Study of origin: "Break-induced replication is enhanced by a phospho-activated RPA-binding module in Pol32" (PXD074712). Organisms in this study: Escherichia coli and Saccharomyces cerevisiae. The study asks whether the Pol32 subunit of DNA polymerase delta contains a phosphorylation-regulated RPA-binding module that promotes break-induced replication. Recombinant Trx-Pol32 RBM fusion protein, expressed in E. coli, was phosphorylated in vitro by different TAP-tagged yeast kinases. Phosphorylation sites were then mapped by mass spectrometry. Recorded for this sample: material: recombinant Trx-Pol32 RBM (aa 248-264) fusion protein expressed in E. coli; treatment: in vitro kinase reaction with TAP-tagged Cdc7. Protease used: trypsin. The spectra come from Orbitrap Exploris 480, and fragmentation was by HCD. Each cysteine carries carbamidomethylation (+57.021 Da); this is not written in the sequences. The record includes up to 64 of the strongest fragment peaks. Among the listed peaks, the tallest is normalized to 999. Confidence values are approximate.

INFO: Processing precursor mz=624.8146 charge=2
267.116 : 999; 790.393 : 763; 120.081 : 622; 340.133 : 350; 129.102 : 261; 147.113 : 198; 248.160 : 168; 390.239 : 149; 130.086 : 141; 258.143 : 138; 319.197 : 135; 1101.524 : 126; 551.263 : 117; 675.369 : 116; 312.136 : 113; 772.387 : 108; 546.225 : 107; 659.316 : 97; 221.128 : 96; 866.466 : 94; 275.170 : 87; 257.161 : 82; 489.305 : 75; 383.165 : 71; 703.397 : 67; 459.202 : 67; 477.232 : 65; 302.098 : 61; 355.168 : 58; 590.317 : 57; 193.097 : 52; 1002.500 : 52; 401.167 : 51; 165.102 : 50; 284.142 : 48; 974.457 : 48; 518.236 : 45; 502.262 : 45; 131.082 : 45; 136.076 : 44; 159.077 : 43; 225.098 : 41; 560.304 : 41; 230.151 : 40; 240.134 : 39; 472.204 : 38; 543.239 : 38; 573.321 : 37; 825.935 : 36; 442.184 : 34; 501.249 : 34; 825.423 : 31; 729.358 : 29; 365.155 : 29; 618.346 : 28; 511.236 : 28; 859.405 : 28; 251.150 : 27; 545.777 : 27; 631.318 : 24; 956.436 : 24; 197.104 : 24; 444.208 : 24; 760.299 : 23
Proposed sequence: SASHYLLSDQK (confident)
Mods: none
Formula: C54H85N15O19
Monoisotopic mass: 1247.6146 Da
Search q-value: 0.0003
Protein: Deoxyribose operon repressor (deoR, P0ACK7)
Residues: 62-72
Protein's organism: Escherichia coli
Measured neutral mass: 1247.615 Da
Explained peaks: 129.102: y1-H2O+; 130.086: y1-NH3+; 131.082: a2+; 136.076: imm. Y; 147.113: y1+; 159.077: b2+; 257.161: y2-H2O+; 258.143: y2-NH3+; 275.170: y2+; 365.155: b4-H2O+; 383.165: b4+; 390.239: int(YLL); 444.208: int(LSDQ); 459.202: int(ASHY); 477.232: y4+; 501.249: int(SHYL); 502.262: y8++; 518.236: a5+; 543.239: b10-NH3++; 545.777: y9++; 546.225: b5+; 590.317: y5+; 631.318: a6+; 659.316: b6+; 703.397: y6+; 772.387: b7+; 866.466: y7+; 956.436: b9-H2O+; 974.457: b9+